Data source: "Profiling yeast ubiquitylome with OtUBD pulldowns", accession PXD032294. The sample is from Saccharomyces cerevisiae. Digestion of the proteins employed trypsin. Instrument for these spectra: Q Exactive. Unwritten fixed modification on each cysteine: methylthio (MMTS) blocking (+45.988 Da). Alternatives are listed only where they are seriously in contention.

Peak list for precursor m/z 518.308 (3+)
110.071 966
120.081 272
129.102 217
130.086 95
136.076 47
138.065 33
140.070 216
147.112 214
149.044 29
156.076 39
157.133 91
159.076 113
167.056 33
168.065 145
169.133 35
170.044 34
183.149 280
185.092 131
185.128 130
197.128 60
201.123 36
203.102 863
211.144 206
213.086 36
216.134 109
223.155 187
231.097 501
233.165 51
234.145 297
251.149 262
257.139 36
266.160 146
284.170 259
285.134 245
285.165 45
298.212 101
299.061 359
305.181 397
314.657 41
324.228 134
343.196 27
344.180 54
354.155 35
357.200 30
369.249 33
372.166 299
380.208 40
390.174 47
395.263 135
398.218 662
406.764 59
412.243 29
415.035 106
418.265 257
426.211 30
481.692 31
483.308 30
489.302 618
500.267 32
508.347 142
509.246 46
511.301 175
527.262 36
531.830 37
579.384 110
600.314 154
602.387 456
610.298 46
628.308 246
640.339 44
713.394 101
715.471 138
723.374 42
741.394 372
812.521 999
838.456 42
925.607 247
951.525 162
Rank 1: TELFHLPLIALASK (99%)
Mods: none; Formula: C74H121N17O19; Theoretical neutral mass: 1551.9025 Da; Explained intensity: 82%; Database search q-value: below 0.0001; Precursor neutral mass: 1551.902 Da; Order not shown by the fragments: T1-E2
What each peak is: y1 (147.112); y2 (234.145); y3 (305.181); y4 (418.265); y5 (489.302); y6 (602.387); y7 (715.471); y8 (812.521); y8++ (406.764); y9 (925.607); y10++ (531.830); b2 (231.097); b3 (344.180); b5 (628.308); b5++ (314.657); b6 (741.394); b8 (951.525); y1-H2O (129.102); y1-NH3 (130.086); y2-H2O (216.134); y4-NH3++ (201.123); b2-H2O (213.086); b5-H2O (610.298); b6-H2O (723.374); a2 (203.102); a5 (600.314); a6 (713.394); int(IA-CO) (157.133); int(AS) (159.076); int(LP-CO) (183.149); int(IA) (185.128); int(LP) (211.144); int(HL-CO) (223.155); int(HL) (251.149); int(FH-CO) (257.139); int(FH) (285.134); int(LIA) (298.212); int(LPL) (324.228); int(ALAS) (343.196); int(IALA) (369.249); int(PLIA) (395.263); int(LFH) (398.218); int(PLIAL) (508.347); int(LFHL) (511.301); int(ELFH) (527.262); int(PLIALA) (579.384); imm H (110.071); imm F (120.081)